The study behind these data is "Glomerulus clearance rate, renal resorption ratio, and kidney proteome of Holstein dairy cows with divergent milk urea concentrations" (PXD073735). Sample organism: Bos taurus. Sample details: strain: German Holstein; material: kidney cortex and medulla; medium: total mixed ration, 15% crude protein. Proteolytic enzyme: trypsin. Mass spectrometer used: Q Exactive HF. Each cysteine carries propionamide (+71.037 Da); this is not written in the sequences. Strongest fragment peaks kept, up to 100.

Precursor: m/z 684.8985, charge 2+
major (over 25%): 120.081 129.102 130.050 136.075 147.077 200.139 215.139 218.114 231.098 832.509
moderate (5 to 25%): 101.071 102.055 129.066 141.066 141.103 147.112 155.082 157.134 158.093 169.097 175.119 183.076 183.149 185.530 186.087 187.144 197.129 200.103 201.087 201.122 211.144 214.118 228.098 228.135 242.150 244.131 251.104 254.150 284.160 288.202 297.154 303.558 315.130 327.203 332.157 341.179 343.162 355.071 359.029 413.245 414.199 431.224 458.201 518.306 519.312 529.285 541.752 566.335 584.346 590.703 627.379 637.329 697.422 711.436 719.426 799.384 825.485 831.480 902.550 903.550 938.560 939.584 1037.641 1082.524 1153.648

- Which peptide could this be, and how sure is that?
  1) NLDKLIQLVNAQ: 0.99

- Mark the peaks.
  147.077 = y1; 218.114 = y2; 332.157 = y3; 431.224 = y4; 228.135 = b2; 343.162 = b3; 584.346 = b5; 697.422 = b6; 825.485 = b7; 413.245 = b7(2+); 938.560 = b8; 1037.641 = b9; 129.066 = y1-H2O; 130.050 = y1-NH3; 200.103 = y2-H2O; 201.087 = y2-NH3; 315.130 = y3-NH3; 414.199 = y4-NH3; 566.335 = b5-H2O; 200.139 = a2; 327.203 = internal-LVN; 101.071 = immonium Q

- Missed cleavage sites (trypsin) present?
  1, located after K4.